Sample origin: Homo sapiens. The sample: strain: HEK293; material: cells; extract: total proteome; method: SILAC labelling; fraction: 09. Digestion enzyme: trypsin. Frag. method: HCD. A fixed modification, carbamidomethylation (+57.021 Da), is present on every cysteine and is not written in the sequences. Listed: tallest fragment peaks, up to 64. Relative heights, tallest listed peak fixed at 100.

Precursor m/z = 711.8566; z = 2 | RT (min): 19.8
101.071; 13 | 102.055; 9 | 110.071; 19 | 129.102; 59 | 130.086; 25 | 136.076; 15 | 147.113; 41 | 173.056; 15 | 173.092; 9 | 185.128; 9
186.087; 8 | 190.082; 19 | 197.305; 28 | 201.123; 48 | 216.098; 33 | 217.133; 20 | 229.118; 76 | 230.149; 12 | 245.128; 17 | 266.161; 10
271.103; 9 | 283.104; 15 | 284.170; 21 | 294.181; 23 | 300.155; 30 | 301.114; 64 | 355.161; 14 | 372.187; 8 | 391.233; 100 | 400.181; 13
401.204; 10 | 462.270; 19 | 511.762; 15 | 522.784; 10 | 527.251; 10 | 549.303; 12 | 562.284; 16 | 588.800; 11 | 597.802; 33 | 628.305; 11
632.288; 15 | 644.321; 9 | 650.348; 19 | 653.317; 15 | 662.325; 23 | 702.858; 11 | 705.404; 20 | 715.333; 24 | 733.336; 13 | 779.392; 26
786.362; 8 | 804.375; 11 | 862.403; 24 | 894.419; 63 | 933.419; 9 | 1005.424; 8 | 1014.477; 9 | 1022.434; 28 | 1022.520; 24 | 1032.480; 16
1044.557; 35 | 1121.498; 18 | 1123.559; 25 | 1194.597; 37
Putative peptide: VEATKN[+0.9840]ETSAPFK (confidence 99%)
PTMs: deamidation on N6
Theoretical neutral mass: 1421.7038 Da
Precursor error: -3.6 ppm
Bonds covered: 12 of 12
Organism: Homo sapiens
Neutral mass: 1421.699 Da
Order not fixed by the main ion series: none
Peak annotations:
101.071; 13 (unassigned) | 102.055; 9 (imm. E) | 110.071; 19 (unassigned) | 129.102; 59 (y1-H2O) | 130.086; 25 (y1-NH3) | 136.076; 15 (unassigned) | 147.113; 41 (y1) | 173.056; 15 (unassigned) | 173.092; 9 (internal AT) | 185.128; 9 (unassigned)
186.087; 8 (unassigned) | 190.082; 19 (unassigned) | 197.305; 28 (unassigned) | 201.123; 48 (a2) | 216.098; 33 (unassigned) | 217.133; 20 (internal PF-CO) | 229.118; 76 (b2) | 230.149; 12 (internal TK) | 245.128; 17 (internal PF) | 266.161; 10 (unassigned)
271.103; 9 (unassigned) | 283.104; 15 (unassigned) | 284.170; 21 (unassigned) | 294.181; 23 (y2) | 300.155; 30 (b3) | 301.114; 64 (unassigned) | 355.161; 14 (unassigned) | 372.187; 8 (unassigned) | 391.233; 100 (y3) | 400.181; 13 (unassigned)
401.204; 10 (b4) | 462.270; 19 (y4) | 511.762; 15 (y9++) | 522.784; 10 (unassigned) | 527.251; 10 (unassigned) | 549.303; 12 (y5) | 562.284; 16 (y10++) | 588.800; 11 (y11-H2O++) | 597.802; 33 (y11++) | 628.305; 11 (unassigned)
632.288; 15 (unassigned) | 644.321; 9 (b6) | 650.348; 19 (y6) | 653.317; 15 (y12-H2O++) | 662.325; 23 (y12++) | 702.858; 11 (prec-H2O++) | 705.404; 20 (unassigned) | 715.333; 24 (unassigned) | 733.336; 13 (unassigned) | 779.392; 26 (y7)
786.362; 8 (unassigned) | 804.375; 11 (unassigned) | 862.403; 24 (unassigned) | 894.419; 63 (y8) | 933.419; 9 (unassigned) | 1005.424; 8 (unassigned) | 1014.477; 9 (b10-H2O) | 1022.434; 28 (unassigned) | 1022.520; 24 (y9) | 1032.480; 16 (b10)
1044.557; 35 (unassigned) | 1121.498; 18 (unassigned) | 1123.559; 25 (y10) | 1194.597; 37 (y11)